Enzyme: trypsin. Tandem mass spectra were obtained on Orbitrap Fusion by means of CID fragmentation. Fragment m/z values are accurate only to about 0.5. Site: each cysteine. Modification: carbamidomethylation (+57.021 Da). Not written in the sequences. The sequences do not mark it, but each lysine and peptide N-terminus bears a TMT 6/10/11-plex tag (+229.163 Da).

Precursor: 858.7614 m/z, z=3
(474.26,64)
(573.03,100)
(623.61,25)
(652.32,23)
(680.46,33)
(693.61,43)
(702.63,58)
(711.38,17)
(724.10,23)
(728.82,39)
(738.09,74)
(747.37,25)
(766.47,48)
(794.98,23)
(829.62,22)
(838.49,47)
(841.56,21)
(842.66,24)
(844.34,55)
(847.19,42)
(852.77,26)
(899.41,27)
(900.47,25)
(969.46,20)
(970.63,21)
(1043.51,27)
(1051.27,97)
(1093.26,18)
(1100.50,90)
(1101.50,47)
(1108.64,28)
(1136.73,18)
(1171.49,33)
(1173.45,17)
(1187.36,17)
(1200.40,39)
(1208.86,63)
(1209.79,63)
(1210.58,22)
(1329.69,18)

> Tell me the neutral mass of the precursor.
Neutral mass: 2573.262 Da; formula: (m/z − 1.00728) × 3.

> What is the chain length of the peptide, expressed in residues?
Peptide length = 22 residues.

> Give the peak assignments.
y7 (711.38), y9 (899.41), y11 (1043.51), y12 (1100.50), y13 (1171.49), y15 (1329.69), y20(2+) (1051.27), y21(2+) (1108.64), b2 (474.26), b6(2+) (573.03), b7(2+) (623.61), b8(2+) (652.32), b9(2+) (702.63), b10(2+) (738.09), b11(2+) (766.47), b12(2+) (794.98), b13(2+) (838.49), b18(2+) (1093.26), b19(2+) (1136.73), b21(2+) (1200.40), y10-NH3 (969.46), b13-H2O(2+) (829.62), p-H2O(3+) (852.77), y12+i (1101.50)

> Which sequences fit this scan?
EDKSPETGTAGGSSTASYSAGR [near certain, 99%]

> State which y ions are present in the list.
y7, y9, y11, y12, y13, y15, y20 and y21.

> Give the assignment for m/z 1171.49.
The identity of the m/z 1171.49 peak is y13: the last 13 residues (AGGSSTASYSAGR), charge 1+.

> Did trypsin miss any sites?
1 found, after K3.

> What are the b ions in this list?
b2, b6, b7, b8, b9, b10, b11, b12, b13, b18, b19 and b21.